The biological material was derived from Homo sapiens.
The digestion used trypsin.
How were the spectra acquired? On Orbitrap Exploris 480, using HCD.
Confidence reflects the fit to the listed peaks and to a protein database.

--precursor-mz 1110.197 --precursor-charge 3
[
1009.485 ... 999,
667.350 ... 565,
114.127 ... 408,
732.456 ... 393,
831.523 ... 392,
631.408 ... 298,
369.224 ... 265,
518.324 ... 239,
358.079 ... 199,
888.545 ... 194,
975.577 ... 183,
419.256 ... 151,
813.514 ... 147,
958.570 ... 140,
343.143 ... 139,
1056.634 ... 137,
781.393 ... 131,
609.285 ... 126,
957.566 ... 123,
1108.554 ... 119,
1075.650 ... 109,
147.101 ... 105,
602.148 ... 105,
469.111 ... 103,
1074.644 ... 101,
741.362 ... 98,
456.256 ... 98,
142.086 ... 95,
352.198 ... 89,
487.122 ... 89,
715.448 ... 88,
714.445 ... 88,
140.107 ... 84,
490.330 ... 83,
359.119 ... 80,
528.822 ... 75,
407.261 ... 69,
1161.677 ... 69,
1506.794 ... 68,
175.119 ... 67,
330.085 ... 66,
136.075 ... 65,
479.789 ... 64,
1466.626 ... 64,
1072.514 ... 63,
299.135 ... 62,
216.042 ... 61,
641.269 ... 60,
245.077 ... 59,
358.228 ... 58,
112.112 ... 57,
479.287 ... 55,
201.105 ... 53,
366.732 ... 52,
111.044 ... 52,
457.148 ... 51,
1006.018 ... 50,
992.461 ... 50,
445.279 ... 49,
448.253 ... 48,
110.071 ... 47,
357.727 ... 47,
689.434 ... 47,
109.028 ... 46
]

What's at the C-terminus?
Arginine, R.

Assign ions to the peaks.
y1 (175.12) | y3 (369.22) | y4 (456.26) | y6 (667.35) | y7 (781.39) | y9 (1009.49) | y10 (1108.55) | b1 (419.26) | b2 (518.32) | b3 (631.41) | b4 (732.46) | b5 (831.52) | b6 (888.55) | b7 (975.58) | b8 (1074.64) | b9 (1161.68) | b12 (1506.79) | y3-17 (352.20) | y9-17 (992.46) | b4-18 (714.45) | b5-18 (813.51) | b7-18 (957.57) | b8-18 (1056.63) | a2 (490.33) | internal-DE (245.08) | internal-PNS (299.14) | internal-NY[Phospho]-28 (330.09) | internal-PMN (343.14) | internal-NY[Phospho] (358.08) | internal-DEN (359.12) | internal-NY[Phospho]V (457.15) | internal-ENY[Phospho]-18 (469.11) | internal-ENY[Phospho] (487.12) | internal-DENY[Phospho] (602.15) | internal-PMNPNS (641.27) | Y immonium (136.08) | Y(ph) immonium (216.04) | b7-18 13C (958.57) | b8 13C (1075.65)

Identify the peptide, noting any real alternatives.
[TMTpro]-NVLTVGSVSSEELDENY[Phospho]VPMNPNSPPR
Confidence: 98%
Alternative assignments: none

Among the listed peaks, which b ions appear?
b1, b2, b3, b4, b5, b6, b7, b8, b9 and b12.

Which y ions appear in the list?
y1, y3, y4, y6, y7, y9 and y10.